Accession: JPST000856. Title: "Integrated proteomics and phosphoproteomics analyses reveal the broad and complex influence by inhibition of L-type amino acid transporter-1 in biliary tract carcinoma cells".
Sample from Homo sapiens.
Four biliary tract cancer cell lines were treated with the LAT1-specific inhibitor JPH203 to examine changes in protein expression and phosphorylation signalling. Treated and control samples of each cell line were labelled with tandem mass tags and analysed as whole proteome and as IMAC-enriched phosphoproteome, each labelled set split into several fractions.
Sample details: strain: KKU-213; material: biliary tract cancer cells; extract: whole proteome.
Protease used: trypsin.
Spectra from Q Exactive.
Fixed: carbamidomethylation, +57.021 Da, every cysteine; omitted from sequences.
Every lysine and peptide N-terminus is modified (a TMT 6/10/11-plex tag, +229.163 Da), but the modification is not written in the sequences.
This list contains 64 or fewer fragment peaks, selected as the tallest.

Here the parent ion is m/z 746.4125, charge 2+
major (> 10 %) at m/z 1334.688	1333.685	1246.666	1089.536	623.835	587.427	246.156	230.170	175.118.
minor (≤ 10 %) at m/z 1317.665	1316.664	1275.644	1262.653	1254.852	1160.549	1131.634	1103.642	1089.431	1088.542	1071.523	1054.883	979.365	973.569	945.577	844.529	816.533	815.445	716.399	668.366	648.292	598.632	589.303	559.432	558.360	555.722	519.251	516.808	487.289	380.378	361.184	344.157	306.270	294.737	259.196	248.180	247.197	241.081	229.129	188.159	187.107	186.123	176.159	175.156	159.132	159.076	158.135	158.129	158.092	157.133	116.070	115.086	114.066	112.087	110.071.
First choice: KQEESADAR (0.99)
PTMs: only the fixed ones; Calculated monoisotopic mass: 1490.8095 Da; Precursor error: +0.7 ppm; Residues whose order the peaks leave open: Q2-E3, S5-A6
Peak identities: y1 +R at 175.118 | y2 +A at 246.156 | y3 +D at 361.184 | y5 +SA at 519.251 | y6 +E at 648.292 | b1 +K at 587.427 | b3 +QE at 844.529 | b4 +E at 973.569 | b4++ at 487.289 | b6 +SA at 1131.634 | b7 +D at 1246.666 | b7++ at 623.835 | y1-NH3 at 158.092 | y2-NH3 at 229.129 | y3-NH3 at 344.157 | a1 at 559.432 | a3 at 816.533 | a4 at 945.577 | a6 at 1103.642 | internal SA at 159.076 | immonium R-NH3 at 112.087 | intact tag at 230.170